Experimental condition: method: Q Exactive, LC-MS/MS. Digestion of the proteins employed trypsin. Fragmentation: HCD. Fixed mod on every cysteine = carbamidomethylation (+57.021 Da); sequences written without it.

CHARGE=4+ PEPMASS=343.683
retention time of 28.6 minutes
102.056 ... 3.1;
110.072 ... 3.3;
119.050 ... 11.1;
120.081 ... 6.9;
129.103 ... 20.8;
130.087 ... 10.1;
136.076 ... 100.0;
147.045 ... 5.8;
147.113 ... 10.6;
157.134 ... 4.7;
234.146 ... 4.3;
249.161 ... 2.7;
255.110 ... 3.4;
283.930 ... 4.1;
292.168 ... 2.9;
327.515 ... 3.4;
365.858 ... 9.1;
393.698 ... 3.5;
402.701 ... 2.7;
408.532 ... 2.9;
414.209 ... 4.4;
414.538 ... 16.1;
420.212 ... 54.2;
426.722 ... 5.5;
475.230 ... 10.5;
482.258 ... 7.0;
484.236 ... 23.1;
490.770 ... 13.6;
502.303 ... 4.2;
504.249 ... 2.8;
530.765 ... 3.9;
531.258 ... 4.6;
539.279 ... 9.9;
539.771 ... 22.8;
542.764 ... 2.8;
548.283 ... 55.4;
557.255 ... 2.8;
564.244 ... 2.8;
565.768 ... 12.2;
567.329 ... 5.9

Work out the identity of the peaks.
imm Y = 136.076; b4+ = 548.283; y9+++ = 420.212; y8-NH3++ = 539.771; y1-H2O+ = 129.103; y7++ = 490.770; y1+ = 147.113; y1-NH3+ = 130.087; y8-H2O++ = 539.279; y8+++ = 365.858; y7-NH3++ = 482.258; y4+ = 567.329; b4-NH3+ = 531.258; internal REQ = 414.209; y7+++ = 327.515; imm E = 102.056; y2-H2O+ = 292.168; internal YDRE = 564.244; a2+ = 249.161

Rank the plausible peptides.
IYDREQTRYK (confidence 99%)

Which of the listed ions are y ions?
y1, y4, y7, y8 and y9.

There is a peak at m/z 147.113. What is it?
The peak at m/z 147.113 is y1+: the last residue (K), charge 1+.

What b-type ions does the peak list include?
b4.